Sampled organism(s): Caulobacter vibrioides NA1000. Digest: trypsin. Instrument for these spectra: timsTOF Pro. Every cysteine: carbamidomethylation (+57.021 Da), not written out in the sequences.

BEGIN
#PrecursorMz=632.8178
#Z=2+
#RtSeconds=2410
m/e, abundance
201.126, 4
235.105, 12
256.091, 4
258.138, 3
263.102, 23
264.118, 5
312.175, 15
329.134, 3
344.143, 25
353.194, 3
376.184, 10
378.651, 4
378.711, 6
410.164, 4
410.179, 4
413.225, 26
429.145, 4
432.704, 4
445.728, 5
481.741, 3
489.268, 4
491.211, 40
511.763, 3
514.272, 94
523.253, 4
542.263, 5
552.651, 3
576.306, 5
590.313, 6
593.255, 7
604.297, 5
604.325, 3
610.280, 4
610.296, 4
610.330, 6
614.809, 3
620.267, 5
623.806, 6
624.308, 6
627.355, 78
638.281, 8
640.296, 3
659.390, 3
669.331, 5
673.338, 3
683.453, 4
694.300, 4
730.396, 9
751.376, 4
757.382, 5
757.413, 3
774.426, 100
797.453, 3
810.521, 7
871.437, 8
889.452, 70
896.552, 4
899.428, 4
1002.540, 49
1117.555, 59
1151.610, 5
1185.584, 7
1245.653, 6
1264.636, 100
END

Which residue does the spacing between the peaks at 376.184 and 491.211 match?
Spacing 115.027 -> aspartate (D), residue mass 115.027.

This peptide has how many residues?
Peptide length = 10 residues.

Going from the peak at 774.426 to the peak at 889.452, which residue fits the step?
gap=115.026; residue=aspartate (D); residue mass=115.027

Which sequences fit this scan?
FDLDFLTTHR [near certain, 99%]

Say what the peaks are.
* 312.175 = y2
* 413.225 = y3
* 514.272 = y4
* 627.355 = y5
* 774.426 = y6
* 889.452 = y7
* 1002.540 = y8
* 1117.555 = y9
* 263.102 = b2
* 376.184 = b3
* 491.211 = b4
* 638.281 = b5
* 751.376 = b6
* 610.330 = y5-NH3
* 378.711 = y6-H2O++
* 871.437 = y7-H2O
* 620.267 = b5-H2O
* 235.105 = a2
* 623.806 = p-H2O++
* 624.308 = p-NH3++
* 1264.636 = p
* 344.143 = DLD internal
* 489.268 = LDFL internal

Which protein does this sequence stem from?
N-carbamoylputrescine amidase (CCNA_00212, A0A0H3C689), residues 260 to 269.